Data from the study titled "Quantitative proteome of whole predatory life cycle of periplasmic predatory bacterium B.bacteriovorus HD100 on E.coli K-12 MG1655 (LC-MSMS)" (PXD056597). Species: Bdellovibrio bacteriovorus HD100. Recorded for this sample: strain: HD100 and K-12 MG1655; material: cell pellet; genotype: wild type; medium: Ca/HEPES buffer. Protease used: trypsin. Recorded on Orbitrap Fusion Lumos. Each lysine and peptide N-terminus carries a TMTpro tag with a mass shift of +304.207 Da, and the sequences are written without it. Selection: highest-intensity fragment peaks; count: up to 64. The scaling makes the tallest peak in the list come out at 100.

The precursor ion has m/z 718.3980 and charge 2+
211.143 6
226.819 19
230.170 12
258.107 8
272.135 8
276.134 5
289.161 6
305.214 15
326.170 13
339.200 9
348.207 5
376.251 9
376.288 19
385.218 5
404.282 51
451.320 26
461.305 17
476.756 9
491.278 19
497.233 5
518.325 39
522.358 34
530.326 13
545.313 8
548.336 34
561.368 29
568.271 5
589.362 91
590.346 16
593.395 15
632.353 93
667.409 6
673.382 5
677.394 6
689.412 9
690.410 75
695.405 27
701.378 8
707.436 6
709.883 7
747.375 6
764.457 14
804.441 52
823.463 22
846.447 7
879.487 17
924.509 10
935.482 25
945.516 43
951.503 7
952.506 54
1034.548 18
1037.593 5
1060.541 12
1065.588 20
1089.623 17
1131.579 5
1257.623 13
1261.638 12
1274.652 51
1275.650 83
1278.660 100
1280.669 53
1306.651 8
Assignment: ADVVDMVINR
Certainty: 99%
Chemical formula: C55[13C]7H107N15[15N]2O19S
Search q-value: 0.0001
Taxon: Bdellovibrio bacteriovorus
Neutral mass: 1434.781 Da
Fragment assignments: 272.14 = y2-NH3; 289.16 = y2; 305.21 = tag ion; 376.25 = b1; 385.22 = y3-NH3; 491.28 = b2; 590.35 = b3; 632.35 = y5; 689.41 = b4; 709.88 = precursor-NH3^2; 747.38 = y6; 804.44 = b5; 846.45 = y7; 935.48 = b6; 945.52 = y8; 1034.55 = b7; 1060.54 = y9
Probable second peptide in the scan: GVSFQELPIDGNAAK (3+), giving 451.32 = y1; 461.31 = b2; 522.36 = y2; 548.34 = b3; 593.40 = y3; 695.41 = b4; 707.44 = y4; 764.46 = y5; 823.46 = b5; 879.49 = y6; 952.51 = b6; 1065.59 = b7; 1089.62 = y8